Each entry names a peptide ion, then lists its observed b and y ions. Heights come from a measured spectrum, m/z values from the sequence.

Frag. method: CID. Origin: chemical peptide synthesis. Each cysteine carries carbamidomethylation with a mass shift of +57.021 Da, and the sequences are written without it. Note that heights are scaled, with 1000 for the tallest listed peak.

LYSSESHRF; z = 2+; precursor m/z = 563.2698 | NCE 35
166.086[27] y1
273.643[8] y4++
277.155[189] b2
322.187[138] y2
338.164[15] y5++
364.187[68] b3
381.680[92] y6++
402.680[8] b7++
425.196[725] y7++
451.219[87] b4
459.246[146] y3
480.730[456] b8++
506.728[442] y8++
546.278[1000] y4
580.261[64] b5
667.293[25] b6
675.321[113] y5
762.353[254] y6
804.352[46] b7
849.385[762] y7
960.453[28] b8
1012.448[51] y8

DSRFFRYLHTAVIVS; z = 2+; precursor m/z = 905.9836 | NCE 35
318.202[1] y3
359.167[8] b3
417.271[4] y4
420.253[4] y8++
488.308[12] y5
506.236[4] b4
543.280[6] b8++
589.356[12] y6
611.809[18] b9++
653.304[121] b5
653.369[121] y11++
662.333[22] b10++
697.852[80] b11++
726.414[37] y7
747.386[136] b12++
803.928[317] b13++
804.954[82] y13++
809.405[20] b6
839.499[202] y8
848.470[1000] y14++
853.462[389] b14++
972.469[5] b7
1002.562[8] y9
1085.553[16] b8
1158.663[8] y10
1222.612[5] b9
1305.731[13] y11
1323.659[1] b10
1394.696[2] b11
1452.800[20] y12
1493.765[1] b12
1606.849[1] b13
1608.901[1] y13

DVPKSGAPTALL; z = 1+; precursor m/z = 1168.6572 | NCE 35
417.271[1] y4
440.250[5] b4
514.324[90] y5
527.282[24] b5
584.304[7] b6
585.361[16] y6
642.382[8] y7
655.341[60] b7
729.414[42] y8
752.394[6] b8
853.441[11] b9
857.509[39] y9
924.479[70] b10
954.562[1000] y10
1037.563[233] b11
1053.630[450] y11

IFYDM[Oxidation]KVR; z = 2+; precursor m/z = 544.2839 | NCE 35
175.119[48] y1
261.160[275] b2
274.187[77] y2
275.163[36] y4++
332.676[12] y5++
402.282[43] y3
414.208[782] y6++
424.223[39] b3
457.228[5] b7++
487.742[757] y7++
539.250[6] b4
549.318[161] y4
664.345[272] y5
686.285[26] b5
814.380[43] b6
827.408[1000] y6
913.449[97] b7
974.476[70] y7

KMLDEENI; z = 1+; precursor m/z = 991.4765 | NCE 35
373.227[132] b3
375.187[45] y3
488.254[586] b4
504.230[25] y4
617.296[303] b5
619.257[73] y5
732.341[233] y6
746.339[1000] b6
860.382[858] b7
863.382[184] y7

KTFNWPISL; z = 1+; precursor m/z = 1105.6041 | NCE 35
332.218[10] y3
377.218[26] b3
429.271[251] y4
491.261[33] b4
615.350[365] y5
677.341[1000] b5
729.393[67] y6
774.393[117] b6
876.461[44] y7
887.477[594] b7
974.509[621] b8
977.509[51] y8

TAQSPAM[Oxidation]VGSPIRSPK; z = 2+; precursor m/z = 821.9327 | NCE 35
244.166[51] y2
301.151[43] b3
331.198[113] y3
388.183[112] b4
421.248[8] y8++
485.235[20] b5
487.299[282] y4
544.300[46] y10++
556.273[58] b6
600.383[40] y5
628.345[1000] y12++
656.838[85] b13++
671.861[505] y13++
697.436[832] y6
700.354[49] b14++
703.308[67] b7
735.890[548] y14++
748.880[56] b15++
771.409[220] y15++
784.468[360] y7
802.376[197] b8
841.489[997] y8
859.398[43] b9
940.557[448] y9
946.430[112] b10
1043.483[12] b11
1087.593[179] y10
1156.567[80] b12
1158.630[82] y11
1255.683[689] y12
1312.668[191] b13
1342.715[296] y13
1399.700[272] b14
1470.773[17] y14
1496.753[16] b15

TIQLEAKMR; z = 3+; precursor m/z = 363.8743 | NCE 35
153.583[11] y2++
175.119[34] y1
215.139[1000] b2
217.631[21] y3++
253.149[612] y4++
306.159[72] y2
317.671[33] y5++
343.198[137] b3
392.732[7] b7++
434.254[33] y3
456.282[29] b4
458.252[42] b8++
494.784[423] y8++
585.324[65] b5
634.334[58] y5
656.361[3] b6
747.418[7] y6
784.456[1] b7
875.477[1] y7
915.497[1] b8

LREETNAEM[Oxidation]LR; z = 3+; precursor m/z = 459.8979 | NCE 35
144.605[1] y2++
175.119[118] y1
200.121[4] b3++
218.123[32] y3++
264.642[11] b4++
270.192[65] b2
282.644[116] y4++
288.203[281] y2
315.166[126] b5++
318.163[499] y5++
372.188[527] b6++
375.184[313] y6++
399.235[661] b3
407.706[690] b7++
425.708[75] y7++
435.238[808] y3
472.228[129] b8++
490.229[1] y8++
528.278[219] b4
545.745[81] b9++
554.751[14] y9++
564.281[1000] y4
602.287[74] b10++
629.325[257] b5
632.801[9] y10++
635.318[634] y5
743.368[219] b6
749.361[84] y6
814.405[74] b7
850.409[2] y7
943.448[3] b8
1090.483[3] b9

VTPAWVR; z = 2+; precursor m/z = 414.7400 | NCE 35
175.119[2] y1
201.123[155] b2
274.187[4] y2
298.176[1] b3
314.682[1000] y5++
365.206[6] y6++
369.213[8] b4
460.267[12] y3
531.304[4] y4
555.293[2] b5
628.357[399] y5
654.361[3] b6
729.404[2] y6

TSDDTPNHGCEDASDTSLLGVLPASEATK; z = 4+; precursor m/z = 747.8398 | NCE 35
268.140[4] y5++
303.658[1] y6++
304.114[5] b3
319.198[2] y3
352.185[77] y7++
408.727[31] y8++
419.141[21] b4
448.240[8] y4
458.261[10] y9++
463.186[3] b9++
486.772[15] y10++
520.189[23] b5
535.272[15] y5
543.201[35] b10++
543.314[35] y11++
599.856[12] y12++
606.309[24] y6
607.723[20] b11++
617.241[22] b6
643.372[11] y13++
665.236[42] b12++
693.896[31] y14++
700.755[50] b13++
703.362[1000] y7
731.284[24] b7
751.409[5] y15++
753.358[3] y22+++
791.373[2] y23+++
801.784[21] b15++
816.446[184] y8
830.444[16] y17++
852.308[39] b16++
857.406[34] y25+++
887.957[56] y18++
895.824[74] b17++
915.515[76] y9
925.365[12] b9
952.366[303] b18++
952.478[303] y19++
963.101[8] y28+++
972.536[596] y10
1008.908[114] b19++
1032.494[3] y20++
1037.419[629] b20++
1061.004[11] y21++
1085.620[39] y11
1129.534[7] y22++
1186.555[2] y23++
1198.704[4] y12
1214.438[7] b11
1235.082[3] y24++
1386.784[3] y14
1400.502[1] b13
1400.633[1] y27++
1602.561[2] b15
1659.880[1] y17

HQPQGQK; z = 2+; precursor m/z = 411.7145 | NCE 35
147.113[180] y1
230.629[89] y4++
246.122[92] b4++
266.125[305] b2
275.171[188] y2
279.156[37] y5++
332.193[364] y3
338.662[271] b6++
343.185[201] y6++
363.178[728] b3
460.251[202] y4
491.236[148] b4
548.258[46] b5
557.304[1000] y5
676.316[101] b6
685.363[277] y6